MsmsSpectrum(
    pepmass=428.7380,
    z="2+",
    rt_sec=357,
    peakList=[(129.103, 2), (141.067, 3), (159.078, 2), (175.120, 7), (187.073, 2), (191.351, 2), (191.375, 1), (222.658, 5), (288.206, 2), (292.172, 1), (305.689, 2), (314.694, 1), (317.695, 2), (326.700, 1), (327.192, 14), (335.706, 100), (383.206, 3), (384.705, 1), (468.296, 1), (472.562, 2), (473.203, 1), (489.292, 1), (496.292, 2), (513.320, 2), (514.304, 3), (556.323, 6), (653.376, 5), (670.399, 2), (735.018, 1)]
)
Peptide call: ADPERLR, 90%
Formula: C35H61N13O12
Calculated mass: 855.4563 Da
Intensity explained: 82%
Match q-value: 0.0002
Protein: Structure-specific endonuclease subunit SLX4 (SLX4, Q8IY92)
Residues: 219-225
Residues the ladder does not order: A1-D2, P3-R5
Matched peaks: 159.078 (a2+), 175.120 (y1+), 187.073 (b2+), 288.206 (y2+), 326.700 (y5-H2O++), 327.192 (y5-NH3++), 335.706 (y5++), 383.206 (int. PER), 384.705 (y6-NH3++), 496.292 (int. PERL), 556.323 (y4-NH3+), 653.376 (y5-NH3+), 670.399 (y5+)

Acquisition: The sample derives from Homo sapiens. The sample: strain: HEK293T; material: cells; treatment: untreated; extract: tandem affinity purification (streptavidin and S-protein beads). Proteins were cut into peptides with trypsin. Spectra were acquired by HCD fragmentation; the instrument was Q Exactive.